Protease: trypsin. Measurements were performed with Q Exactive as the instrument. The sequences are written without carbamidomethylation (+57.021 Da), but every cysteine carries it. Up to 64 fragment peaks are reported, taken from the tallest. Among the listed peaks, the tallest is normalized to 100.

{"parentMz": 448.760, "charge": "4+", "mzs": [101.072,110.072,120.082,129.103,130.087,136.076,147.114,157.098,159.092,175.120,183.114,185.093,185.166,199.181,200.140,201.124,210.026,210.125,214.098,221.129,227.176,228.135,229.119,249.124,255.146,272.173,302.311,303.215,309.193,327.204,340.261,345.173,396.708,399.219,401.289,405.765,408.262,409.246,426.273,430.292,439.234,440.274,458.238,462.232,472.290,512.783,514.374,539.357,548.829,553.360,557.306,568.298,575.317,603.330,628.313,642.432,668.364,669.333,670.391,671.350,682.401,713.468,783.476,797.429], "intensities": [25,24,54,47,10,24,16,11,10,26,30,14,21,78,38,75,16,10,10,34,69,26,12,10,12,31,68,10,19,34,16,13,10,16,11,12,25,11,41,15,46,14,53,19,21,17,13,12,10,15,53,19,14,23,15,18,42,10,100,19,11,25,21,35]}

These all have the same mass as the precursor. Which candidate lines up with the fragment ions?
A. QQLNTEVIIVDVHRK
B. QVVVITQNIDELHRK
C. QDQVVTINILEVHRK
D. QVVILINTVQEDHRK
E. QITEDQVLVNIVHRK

B, sequence QVVVITQNIDELHRK. Tally of matched b and y ions: 4 for A, 12 for B, 3 for C, 5 for D and 4 for E.

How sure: 99%
Fragment ions:
- a1, 101.07
- immonium H, 110.07
- y1-18, 129.10
- y1-17, 130.09
- y1, 147.11
- a2, 200.14
- b2-18, 210.13
- b2, 228.14
- y2, 303.22
- b3-18, 309.19
- b3, 327.20
- y6(2+), 399.22
- b4-18, 408.26
- b4-17, 409.25
- b4, 426.27
- y3, 440.27
- y8(2+), 512.78
- b5, 539.36
- y4, 553.36
- y9-17(2+), 568.30
- y5, 682.40
- y6, 797.43